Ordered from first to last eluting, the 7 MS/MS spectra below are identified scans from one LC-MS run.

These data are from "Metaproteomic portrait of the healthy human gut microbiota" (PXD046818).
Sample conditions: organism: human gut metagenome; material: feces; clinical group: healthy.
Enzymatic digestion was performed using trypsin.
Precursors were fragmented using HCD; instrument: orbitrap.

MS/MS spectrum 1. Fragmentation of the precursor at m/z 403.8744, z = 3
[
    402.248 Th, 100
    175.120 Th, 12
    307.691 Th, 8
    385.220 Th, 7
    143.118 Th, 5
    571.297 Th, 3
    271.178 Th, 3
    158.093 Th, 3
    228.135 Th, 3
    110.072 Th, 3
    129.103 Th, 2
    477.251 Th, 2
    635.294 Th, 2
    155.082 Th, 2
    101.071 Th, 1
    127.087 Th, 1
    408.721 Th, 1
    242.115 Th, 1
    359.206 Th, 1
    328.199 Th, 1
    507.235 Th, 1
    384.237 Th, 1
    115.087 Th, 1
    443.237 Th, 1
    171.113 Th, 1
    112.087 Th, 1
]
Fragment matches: y1 +R 175.120; y3 +PS 359.206; y5²⁺ +VR 307.691; y7²⁺ +SD 408.721; y8²⁺ +H 477.251; y1-NH3 158.093; a1 101.071; H immonium 110.072; R-NH3 immonium 112.087
Proposed sequence: QQHSDVRPSR (prob. 0.99)
Intensity explained: 19%

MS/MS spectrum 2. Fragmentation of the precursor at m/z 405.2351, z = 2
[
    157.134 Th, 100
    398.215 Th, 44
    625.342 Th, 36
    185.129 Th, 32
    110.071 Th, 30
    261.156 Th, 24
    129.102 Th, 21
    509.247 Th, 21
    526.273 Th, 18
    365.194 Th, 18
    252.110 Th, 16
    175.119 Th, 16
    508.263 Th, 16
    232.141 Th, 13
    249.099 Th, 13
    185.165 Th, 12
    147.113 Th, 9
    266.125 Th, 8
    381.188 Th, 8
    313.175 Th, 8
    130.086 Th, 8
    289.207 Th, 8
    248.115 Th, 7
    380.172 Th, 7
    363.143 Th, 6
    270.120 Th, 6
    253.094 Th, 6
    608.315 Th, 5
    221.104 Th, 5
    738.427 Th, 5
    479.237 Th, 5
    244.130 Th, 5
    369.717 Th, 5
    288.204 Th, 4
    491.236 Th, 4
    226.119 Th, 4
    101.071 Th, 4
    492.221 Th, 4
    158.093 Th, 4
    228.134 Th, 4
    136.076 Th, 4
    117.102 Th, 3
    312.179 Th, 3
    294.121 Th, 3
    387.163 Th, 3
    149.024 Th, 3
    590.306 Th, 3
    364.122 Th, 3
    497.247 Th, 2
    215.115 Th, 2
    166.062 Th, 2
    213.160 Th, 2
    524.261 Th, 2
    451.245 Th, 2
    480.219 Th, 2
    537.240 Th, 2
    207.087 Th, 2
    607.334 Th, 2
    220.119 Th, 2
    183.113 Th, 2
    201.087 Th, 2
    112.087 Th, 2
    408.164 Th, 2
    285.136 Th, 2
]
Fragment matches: y1 +K 147.113; y2 +N 261.156; y3 +H 398.215; y4 +Q 526.273; y5 +V 625.342; y5²⁺ 313.175; y6 +L 738.427; y6²⁺ 369.717; b2 +AL 185.129; y1-H2O 129.102; y1-NH3 130.086; y2-NH3 244.130; y3-NH3 381.188; y4-H2O 508.263; y4-NH3 509.247; y5-NH3 608.315; a2 157.134; int LV-CO 185.165; int LV 213.160; int VQ 228.134; int HN 252.110; int QH 266.125; int VQH 365.194; int VQHN 479.237; Q immonium 101.071; H immonium 110.071
Proposed sequence: ALVQHNK (prob. 0.99)
Intensity explained: 74%

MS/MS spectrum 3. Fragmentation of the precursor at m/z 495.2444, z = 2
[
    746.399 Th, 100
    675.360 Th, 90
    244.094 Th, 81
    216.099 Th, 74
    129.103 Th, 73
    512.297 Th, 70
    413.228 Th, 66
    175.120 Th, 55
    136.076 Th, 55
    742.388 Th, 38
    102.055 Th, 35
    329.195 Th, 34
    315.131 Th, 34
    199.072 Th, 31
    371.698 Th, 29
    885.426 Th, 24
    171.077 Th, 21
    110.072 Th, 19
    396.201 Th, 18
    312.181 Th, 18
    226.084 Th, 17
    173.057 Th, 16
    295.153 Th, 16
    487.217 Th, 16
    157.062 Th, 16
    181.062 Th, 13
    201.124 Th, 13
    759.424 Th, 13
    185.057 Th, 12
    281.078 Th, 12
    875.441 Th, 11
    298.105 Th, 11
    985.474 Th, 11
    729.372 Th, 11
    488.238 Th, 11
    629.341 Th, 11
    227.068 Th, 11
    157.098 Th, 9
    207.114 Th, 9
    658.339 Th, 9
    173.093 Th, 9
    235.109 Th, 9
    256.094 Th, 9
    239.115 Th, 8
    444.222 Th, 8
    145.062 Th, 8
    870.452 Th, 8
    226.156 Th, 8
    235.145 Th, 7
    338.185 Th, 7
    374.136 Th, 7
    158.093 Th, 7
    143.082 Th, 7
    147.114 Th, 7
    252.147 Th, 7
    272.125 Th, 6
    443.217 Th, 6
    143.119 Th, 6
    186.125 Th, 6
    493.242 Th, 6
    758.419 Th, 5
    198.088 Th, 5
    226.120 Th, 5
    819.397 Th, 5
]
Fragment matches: y1 +R 175.120; y2 +H 312.181; y3 +T 413.228; y4 +V 512.297; y5 +Y 675.360; y5²⁺ 338.185; y6 +A 746.399; y7 +E 875.441; b2 +NE 244.094; b3 +A 315.131; y1-NH3 158.093; y2-NH3 295.153; y3-NH3 396.201; y5-NH3 658.339; y6-NH3 729.372; b2-H2O 226.084; b2-NH3 227.068; b3-NH3 298.105; a2 216.099; int VT 201.124; int AY-CO 207.114; int AY 235.109; int TH 239.115; E immonium 102.055; H immonium 110.072; Y immonium 136.076
Proposed sequence: NEAYVTHR (prob. 0.99)
Intensity explained: 62%

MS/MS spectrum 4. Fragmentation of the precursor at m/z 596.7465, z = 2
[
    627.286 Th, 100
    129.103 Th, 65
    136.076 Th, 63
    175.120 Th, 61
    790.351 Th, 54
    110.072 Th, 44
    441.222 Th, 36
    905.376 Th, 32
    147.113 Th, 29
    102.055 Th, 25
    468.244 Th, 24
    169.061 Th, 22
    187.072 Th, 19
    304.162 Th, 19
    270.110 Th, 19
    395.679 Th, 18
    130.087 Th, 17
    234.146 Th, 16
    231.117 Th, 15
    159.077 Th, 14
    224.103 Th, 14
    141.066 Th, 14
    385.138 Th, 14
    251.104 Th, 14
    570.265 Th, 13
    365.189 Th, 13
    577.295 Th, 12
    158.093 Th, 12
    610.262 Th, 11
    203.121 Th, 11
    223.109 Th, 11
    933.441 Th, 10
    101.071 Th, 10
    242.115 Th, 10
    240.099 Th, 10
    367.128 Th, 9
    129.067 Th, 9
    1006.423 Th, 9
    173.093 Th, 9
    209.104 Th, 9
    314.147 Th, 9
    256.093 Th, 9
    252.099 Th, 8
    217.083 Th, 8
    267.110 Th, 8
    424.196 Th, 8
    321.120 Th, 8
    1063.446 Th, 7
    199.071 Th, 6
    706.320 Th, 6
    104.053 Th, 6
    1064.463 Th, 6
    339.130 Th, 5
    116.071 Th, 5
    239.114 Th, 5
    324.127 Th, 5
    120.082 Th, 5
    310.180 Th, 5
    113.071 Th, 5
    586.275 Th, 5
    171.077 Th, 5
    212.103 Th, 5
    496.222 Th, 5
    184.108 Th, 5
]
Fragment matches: y1 +R 175.120; y2 +E 304.162; y3 +H 441.222; y4 +E 570.265; y5 +G 627.286; y5²⁺ 314.147; y6 +Y 790.351; y6²⁺ 395.679; y7 +D 905.376; y8 +T 1006.423; y9 +G 1063.446; b2 +EG 187.072; y1-NH3 158.093; y3-NH3 424.196; y5-NH3 610.262; b2-H2O 169.061; b3-H2O 270.110; b4-H2O 385.138; a1 102.055; a2 159.077; int TD-H2O 199.071; int TD 217.083; int EH-CO 239.114; int EH 267.110; H immonium 110.072; Y immonium 136.076
Proposed sequence: EGTDYGEHER (prob. 0.99)
Intensity explained: 60%

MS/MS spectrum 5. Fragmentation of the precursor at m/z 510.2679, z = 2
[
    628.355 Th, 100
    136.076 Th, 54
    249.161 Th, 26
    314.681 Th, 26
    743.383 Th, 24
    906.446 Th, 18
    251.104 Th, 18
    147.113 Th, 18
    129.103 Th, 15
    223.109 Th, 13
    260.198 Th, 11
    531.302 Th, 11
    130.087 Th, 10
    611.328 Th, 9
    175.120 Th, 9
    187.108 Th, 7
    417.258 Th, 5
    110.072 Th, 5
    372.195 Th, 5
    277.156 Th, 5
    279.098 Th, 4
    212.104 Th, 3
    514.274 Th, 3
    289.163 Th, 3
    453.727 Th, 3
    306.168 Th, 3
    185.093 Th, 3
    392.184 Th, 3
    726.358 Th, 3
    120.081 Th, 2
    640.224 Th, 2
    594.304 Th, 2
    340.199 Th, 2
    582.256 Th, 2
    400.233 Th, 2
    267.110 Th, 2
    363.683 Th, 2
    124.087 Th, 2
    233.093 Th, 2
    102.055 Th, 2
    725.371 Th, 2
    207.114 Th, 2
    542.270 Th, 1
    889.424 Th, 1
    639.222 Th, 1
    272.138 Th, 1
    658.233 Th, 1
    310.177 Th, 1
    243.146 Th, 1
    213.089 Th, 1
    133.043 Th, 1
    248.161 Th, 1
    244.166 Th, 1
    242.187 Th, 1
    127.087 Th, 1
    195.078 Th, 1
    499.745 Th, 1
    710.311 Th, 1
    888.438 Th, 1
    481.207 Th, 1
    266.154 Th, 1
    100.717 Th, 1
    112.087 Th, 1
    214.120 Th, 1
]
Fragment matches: y1 +R 175.120; y2 +N 289.163; y3 +K 417.258; y4 +N 531.302; y4²⁺ 266.154; y5 +P 628.355; y5²⁺ 314.681; y6 +D 743.383; y6²⁺ 372.195; y7 +Y 906.446; y7²⁺ 453.727; b2 +IY 277.156; b3 +D 392.184; y2-NH3 272.138; y3-NH3 400.233; y4-NH3 514.274; y5-NH3 611.328; y5-NH3²⁺ 306.168; y6-H2O 725.371; y6-NH3 726.358; y6-NH3²⁺ 363.683; y7-H2O 888.438; y7-NH3 889.424; a2 249.161; int DP-CO 185.093; int PN 212.104; int DP 213.089; int NK 243.146; int YD-CO 251.104; int YD 279.098; int PNK 340.199; R-NH3 immonium 112.087; Y immonium 136.076
Proposed sequence: IYDPNKNR (prob. 0.99)
Intensity explained: 76%

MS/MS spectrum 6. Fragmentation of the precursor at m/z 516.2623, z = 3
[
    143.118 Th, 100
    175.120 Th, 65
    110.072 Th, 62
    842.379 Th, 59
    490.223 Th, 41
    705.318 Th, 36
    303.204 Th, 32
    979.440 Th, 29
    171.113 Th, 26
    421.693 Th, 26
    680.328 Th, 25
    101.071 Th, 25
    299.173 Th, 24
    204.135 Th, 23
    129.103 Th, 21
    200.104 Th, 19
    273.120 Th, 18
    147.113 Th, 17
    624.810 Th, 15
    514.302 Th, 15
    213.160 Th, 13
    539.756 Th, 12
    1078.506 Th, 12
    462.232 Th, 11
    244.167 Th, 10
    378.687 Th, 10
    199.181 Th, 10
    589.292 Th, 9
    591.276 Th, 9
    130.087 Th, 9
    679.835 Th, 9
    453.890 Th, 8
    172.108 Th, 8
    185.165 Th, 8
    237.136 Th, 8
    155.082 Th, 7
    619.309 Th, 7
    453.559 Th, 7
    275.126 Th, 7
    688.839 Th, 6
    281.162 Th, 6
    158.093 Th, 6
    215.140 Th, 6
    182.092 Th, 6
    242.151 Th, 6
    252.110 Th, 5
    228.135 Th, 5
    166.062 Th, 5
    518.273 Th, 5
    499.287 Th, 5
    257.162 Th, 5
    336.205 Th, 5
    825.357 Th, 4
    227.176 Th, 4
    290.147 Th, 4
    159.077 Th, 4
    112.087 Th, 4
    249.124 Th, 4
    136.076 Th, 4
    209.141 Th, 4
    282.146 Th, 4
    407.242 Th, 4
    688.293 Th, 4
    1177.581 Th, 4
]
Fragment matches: y1 +R 175.120; y2 +D 290.147; y4 +TA 462.232; y5 +E 591.276; y6 +N 705.318; y7 +H 842.379; y7²⁺ 421.693; y8 +H 979.440; y8²⁺ 490.223; y9 +V 1078.506; y9²⁺ 539.756; y10 +V 1177.581; y10²⁺ 589.292; y11²⁺ +A 624.810; y12²⁺ +Q 688.839; b2 +AV 171.113; b3 +Q 299.173; y1-NH3 158.093; y2-NH3 273.120; y6-NH3 688.293; y7-NH3 825.357; y12-H2O²⁺ 679.835; y12-NH3²⁺ 680.328; b3-H2O 281.162; b3-NH3 282.146; a2 143.118; int QA-CO 172.108; int QA 200.104; int VH-CO 209.141; int VQ 228.135; int VH 237.136; int HN 252.110; int HH 275.126; int VVH 336.205; int AVVH 407.242; Q immonium 101.071; H immonium 110.072; R-NH3 immonium 112.087
Proposed sequence: AVQAVVHHNETADR (prob. 0.99)
Intensity explained: 74%

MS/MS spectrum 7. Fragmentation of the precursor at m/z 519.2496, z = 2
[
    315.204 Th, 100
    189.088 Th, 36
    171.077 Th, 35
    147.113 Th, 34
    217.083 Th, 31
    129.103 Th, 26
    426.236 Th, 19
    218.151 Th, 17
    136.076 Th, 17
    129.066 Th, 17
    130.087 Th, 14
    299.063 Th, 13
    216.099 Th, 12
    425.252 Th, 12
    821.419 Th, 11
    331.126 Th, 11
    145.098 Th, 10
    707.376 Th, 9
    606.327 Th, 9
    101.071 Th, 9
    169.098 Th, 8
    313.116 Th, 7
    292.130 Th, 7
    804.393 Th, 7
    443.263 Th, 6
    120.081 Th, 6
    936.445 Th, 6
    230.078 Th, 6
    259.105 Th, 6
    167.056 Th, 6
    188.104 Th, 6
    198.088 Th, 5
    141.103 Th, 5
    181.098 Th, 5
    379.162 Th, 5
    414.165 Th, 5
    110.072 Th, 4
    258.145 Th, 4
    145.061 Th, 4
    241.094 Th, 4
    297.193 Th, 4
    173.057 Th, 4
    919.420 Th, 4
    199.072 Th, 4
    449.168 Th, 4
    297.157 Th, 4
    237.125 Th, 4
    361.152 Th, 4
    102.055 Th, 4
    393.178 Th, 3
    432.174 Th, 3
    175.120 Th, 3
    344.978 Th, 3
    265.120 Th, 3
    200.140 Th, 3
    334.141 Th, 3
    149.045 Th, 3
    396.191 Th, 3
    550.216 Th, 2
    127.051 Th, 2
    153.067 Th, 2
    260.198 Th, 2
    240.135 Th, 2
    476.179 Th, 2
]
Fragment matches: y1 +K 147.113; y2 +A 218.151; y3 +P 315.204; y4 +Q 443.263; y5 +Y 606.327; y6 +T 707.376; y7 +N 821.419; y8 +D 936.445; b2 +TD 217.083; b3 +N 331.126; b4 +T 432.174; y1-H2O 129.103; y1-NH3 130.087; y2-H2O 200.140; y3-H2O 297.193; y4-H2O 425.252; y4-NH3 426.236; y7-NH3 804.393; y8-NH3 919.420; b2-H2O 199.072; b3-H2O 313.116; b4-H2O 414.165; a2 189.088; int PA-CO 141.103; int PA 169.098; int NT-CO 188.104; int NT-H2O 198.088; int NT 216.099; int DN 230.078; int TY-CO 237.125; int TY 265.120; int YQ 292.130; int QPA 297.157; int NTY-H2O 361.152; int NTY 379.162; int TYQ 393.178; Q immonium 101.071; Y immonium 136.076
Proposed sequence: TDNTYQPAK (prob. 0.99)
Intensity explained: 76%